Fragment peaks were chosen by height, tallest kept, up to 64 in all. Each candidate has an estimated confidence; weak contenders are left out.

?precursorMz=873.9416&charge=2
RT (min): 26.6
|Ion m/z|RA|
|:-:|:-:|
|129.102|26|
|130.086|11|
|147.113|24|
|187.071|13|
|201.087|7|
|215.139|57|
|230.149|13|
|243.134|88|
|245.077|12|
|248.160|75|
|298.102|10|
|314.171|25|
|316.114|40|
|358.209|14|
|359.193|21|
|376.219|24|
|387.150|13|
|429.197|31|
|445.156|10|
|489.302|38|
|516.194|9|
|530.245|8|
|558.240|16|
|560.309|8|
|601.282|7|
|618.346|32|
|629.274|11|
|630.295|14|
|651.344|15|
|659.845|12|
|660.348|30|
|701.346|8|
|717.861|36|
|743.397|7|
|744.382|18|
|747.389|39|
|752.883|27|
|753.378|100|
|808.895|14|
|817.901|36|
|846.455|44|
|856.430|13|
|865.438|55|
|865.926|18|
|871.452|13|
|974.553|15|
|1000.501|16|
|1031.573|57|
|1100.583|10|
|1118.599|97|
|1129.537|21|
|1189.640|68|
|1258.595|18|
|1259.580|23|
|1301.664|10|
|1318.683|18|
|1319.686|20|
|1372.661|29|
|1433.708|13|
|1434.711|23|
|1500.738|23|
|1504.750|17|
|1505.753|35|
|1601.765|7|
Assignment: LEADEASGKVEELQTK (high, 99%)
Precursor mass error: +0.2 ppm
Bonds covered: 14 of 15
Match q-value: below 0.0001
Source protein: Tropomyosin (SMACR_07536, A0A8S9A0W7)
Protein positions: 13-28
Protein's organism: Sordaria macrospora
Measured neutral mass: 1745.869 Da
What each peak is: 1118.599 [y10]; 243.134 [b2]; 248.160 [y2]; 1189.640 [y11]; 215.139 [a2]; 1031.573 [y9]; 846.455 [y7]; 316.114 [internal EAD]; 747.389 [y6]; 489.302 [y4]; 618.346 [y5]; 429.197 [b4]; 752.883 [y14^2]; 129.102 [y1-H2O]; 314.171 [b3]; 147.113 [y1]; 376.219 [y3]; 359.193 [y3-NH3]; 1129.537 [b11]; 1319.686 [y12 iso1]; 1318.683 [y12]; 1504.750 [y14]; 1000.501 [b10]; 558.240 [b5]; 974.553 [y8]; 358.209 [y3-H2O]; 230.149 [y2-H2O]; 187.071 [internal AD]; 387.150 [internal ADEA]; 1433.708 [y13]; 245.077 [internal DE]; 659.845 [y12^2]; 629.274 [b6]; 130.086 [y1-NH3]; 298.102 [internal EAD-H2O]; 1301.664 [y12-NH3]; 445.156 [internal EADE]; 530.245 [a5]; 601.282 [a6]; 201.087 [internal EA]

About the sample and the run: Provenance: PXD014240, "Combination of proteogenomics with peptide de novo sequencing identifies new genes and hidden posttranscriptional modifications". The material is from Sordaria macrospora. Recorded for this sample: strain: R19027 (wild type); genotype: wild type; genome: PRJNA391581; material: mycelium; time: 7 days; medium: BMM liquid medium; method: trypsin digestion, pH 8. The peptides result from digestion with trypsin.